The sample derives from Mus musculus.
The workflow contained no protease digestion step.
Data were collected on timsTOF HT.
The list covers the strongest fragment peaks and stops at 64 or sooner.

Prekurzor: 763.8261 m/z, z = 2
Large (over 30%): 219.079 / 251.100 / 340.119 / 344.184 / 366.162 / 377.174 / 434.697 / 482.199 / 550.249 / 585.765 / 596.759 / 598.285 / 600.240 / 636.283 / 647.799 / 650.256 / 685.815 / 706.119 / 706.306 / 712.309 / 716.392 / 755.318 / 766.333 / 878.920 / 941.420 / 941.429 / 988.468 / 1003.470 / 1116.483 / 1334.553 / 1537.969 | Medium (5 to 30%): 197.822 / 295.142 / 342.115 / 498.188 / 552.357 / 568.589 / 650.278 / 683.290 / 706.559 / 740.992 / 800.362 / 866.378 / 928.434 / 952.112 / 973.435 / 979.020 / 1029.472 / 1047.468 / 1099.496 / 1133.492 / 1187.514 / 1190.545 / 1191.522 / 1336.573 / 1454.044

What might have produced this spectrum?
[+42.0106]-TSYSYRQTSAM[+15.9949]SS
Confidence: very high
Alternative assignments: none found

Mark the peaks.
340.119,y3
366.162,a3
498.188,y5
550.249,b9-NH3 2+
585.765,b10-NH3 2+
683.290,y12-H2O 2+
755.318,precursor-NH3 2+
800.362,b6
866.378,y8-NH3
928.434,b7
1029.472,b8
1116.483,b9
1133.492,y10
1187.514,b10
1334.553,b11

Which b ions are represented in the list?
b6, b7, b8, b9, b10 and b11.